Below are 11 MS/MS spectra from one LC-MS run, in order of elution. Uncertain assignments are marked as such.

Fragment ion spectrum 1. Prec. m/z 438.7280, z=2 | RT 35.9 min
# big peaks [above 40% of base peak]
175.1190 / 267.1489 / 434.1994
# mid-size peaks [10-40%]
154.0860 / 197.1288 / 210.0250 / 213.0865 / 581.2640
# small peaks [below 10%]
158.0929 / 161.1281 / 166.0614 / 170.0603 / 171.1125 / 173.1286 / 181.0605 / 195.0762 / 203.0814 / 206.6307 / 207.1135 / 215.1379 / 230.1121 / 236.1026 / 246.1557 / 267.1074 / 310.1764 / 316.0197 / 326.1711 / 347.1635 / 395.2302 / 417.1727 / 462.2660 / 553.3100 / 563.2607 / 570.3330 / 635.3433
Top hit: not identified

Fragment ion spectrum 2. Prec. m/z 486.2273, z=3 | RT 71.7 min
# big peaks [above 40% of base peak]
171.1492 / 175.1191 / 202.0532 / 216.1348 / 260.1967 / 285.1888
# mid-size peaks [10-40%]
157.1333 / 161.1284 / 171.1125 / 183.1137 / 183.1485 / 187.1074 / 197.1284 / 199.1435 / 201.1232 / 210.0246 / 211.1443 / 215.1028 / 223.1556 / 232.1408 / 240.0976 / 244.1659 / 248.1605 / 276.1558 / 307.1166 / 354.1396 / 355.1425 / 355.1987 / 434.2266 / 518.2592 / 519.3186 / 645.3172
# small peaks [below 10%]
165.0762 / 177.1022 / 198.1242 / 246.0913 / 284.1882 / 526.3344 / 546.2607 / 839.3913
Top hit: no reliable match

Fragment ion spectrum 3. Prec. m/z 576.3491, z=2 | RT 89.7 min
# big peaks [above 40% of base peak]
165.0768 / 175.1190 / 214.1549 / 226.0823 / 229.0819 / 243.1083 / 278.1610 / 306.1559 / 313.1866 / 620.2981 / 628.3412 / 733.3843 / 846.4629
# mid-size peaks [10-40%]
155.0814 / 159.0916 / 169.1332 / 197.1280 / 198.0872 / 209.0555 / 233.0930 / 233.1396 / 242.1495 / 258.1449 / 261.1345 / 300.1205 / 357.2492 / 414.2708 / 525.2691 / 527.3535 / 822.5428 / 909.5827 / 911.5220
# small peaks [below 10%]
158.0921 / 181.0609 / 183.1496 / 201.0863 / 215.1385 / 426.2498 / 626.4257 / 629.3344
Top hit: NQSPVVLGPIK
Probability: 0.80
Next best: anything else - 0.20
Matched peaks:
226.08: b(2)-NH3
243.11: b(2)
357.25: y(3)
414.27: y(4)
527.35: y(5)
626.43: y(6)
822.54: y(8)
909.58: y(9)

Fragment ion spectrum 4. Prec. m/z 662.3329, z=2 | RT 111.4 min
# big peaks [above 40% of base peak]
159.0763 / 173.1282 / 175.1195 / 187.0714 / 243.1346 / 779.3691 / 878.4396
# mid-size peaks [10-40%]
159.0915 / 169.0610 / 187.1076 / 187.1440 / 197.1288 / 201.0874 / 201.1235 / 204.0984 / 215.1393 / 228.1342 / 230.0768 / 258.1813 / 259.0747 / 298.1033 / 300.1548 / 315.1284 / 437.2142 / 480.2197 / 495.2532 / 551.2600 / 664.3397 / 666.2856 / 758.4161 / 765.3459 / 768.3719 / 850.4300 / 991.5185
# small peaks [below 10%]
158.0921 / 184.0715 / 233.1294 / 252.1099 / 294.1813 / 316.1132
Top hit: none found

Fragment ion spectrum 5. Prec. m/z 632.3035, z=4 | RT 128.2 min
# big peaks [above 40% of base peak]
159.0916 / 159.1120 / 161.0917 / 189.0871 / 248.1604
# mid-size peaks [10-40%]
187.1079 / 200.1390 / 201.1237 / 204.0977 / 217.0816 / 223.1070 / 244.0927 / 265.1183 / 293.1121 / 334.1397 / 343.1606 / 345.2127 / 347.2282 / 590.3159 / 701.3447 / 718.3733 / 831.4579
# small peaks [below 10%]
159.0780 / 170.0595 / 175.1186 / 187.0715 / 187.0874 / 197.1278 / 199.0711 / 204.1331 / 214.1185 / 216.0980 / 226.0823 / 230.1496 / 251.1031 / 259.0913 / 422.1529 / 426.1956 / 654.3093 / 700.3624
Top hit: no peptide assigned

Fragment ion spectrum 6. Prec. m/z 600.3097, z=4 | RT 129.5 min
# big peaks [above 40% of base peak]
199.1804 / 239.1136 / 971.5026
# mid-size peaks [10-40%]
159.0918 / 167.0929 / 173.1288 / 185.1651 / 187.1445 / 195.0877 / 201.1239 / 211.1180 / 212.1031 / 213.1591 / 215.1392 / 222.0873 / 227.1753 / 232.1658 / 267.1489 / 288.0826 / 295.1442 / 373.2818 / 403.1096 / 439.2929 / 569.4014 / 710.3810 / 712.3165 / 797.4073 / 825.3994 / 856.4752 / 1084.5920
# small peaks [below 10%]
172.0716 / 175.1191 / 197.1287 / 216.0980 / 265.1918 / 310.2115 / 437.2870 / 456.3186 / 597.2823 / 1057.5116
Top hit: not identified

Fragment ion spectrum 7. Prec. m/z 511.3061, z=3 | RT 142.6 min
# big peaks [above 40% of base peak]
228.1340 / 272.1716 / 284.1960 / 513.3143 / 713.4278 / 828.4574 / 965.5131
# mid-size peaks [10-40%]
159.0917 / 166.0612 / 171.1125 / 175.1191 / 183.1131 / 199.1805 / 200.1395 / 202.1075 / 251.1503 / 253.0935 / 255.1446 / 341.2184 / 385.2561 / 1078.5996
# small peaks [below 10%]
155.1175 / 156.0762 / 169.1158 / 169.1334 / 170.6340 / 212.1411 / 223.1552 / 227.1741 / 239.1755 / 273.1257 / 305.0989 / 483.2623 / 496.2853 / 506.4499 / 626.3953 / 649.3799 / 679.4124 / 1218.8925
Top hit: no peptide assigned

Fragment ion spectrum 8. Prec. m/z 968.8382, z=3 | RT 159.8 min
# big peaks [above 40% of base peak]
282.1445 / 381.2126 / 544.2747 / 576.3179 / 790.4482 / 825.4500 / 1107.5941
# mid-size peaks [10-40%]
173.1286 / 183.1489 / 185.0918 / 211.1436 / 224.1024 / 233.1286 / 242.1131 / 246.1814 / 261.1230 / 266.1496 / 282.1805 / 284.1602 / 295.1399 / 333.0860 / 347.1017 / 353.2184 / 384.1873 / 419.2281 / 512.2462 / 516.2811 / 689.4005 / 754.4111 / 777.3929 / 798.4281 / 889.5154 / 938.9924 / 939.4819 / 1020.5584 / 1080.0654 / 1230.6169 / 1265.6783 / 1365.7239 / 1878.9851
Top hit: none found

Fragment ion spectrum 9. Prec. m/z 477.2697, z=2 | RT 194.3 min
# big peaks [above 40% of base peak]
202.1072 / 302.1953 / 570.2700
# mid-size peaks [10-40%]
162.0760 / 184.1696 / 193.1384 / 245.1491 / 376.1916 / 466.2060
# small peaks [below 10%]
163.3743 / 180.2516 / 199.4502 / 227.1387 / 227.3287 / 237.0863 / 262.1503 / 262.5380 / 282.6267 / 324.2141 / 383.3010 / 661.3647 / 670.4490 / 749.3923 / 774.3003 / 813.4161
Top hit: KALAGHGGSR
Probability: 0.40
Next best: anything else - 0.60
Matched peaks:
262.15: y(2)
376.19: y(4)
570.27: y(6)

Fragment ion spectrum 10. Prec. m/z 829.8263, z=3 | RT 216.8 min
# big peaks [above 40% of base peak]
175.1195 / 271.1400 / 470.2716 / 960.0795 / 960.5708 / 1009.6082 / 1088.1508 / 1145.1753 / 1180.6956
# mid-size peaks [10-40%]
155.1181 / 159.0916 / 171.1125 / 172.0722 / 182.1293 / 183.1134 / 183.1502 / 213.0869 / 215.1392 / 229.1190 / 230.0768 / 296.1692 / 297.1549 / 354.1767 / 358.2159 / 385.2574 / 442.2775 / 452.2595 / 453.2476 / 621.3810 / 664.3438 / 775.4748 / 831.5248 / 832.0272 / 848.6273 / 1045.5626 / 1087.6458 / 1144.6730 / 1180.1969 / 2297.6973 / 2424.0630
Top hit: KANGVVQELTLTLQALGLPRPLR
Probability: 0.90
Next best: none
Mods: none | Calculated mass: 2486.4697 Da | Precursor error: -5.1 ppm | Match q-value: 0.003 | From protein: Family with sequence similarity 98, member C (Fam98c, E9PYD1) | Residues: 140-162
Matched peaks:
171.11: internal LG
172.07: internal NG
175.12: y(1)
182.13: b(2)-H2O
183.11: b(2)-NH3
215.14: internal LT
271.14: internal NGV
296.17: b(3)-H2O
297.15: b(3)-NH3
354.18: b(4)-NH3
385.26: y(3)
442.28: a(5)
452.26: b(5)-H2O
453.25: b(5)-NH3
470.27: b(5)
621.38: y(5)-NH3
831.52: y(15)++
832.03: y(15)++ isotope
960.08: y(17)++
1009.61: y(18)++
1087.65: y(20)++
1144.67: y(21)++
1180.20: y(22)++

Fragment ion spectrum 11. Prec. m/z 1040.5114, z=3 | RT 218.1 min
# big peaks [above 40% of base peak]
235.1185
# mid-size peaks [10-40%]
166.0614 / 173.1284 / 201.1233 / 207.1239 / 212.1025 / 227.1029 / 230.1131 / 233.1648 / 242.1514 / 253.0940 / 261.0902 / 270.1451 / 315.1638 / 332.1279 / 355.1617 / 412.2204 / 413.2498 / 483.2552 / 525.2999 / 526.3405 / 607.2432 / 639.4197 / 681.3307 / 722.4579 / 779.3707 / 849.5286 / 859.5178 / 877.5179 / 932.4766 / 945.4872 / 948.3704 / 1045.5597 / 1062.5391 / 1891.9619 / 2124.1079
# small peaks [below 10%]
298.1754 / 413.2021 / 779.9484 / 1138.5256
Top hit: unidentified

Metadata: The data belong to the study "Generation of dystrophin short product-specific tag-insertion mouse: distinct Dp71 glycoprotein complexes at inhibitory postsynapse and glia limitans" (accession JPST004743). Derived from Mus musculus. Digestion: trypsin. Note that the data were acquired on Q Exactive with HCD fragmentation.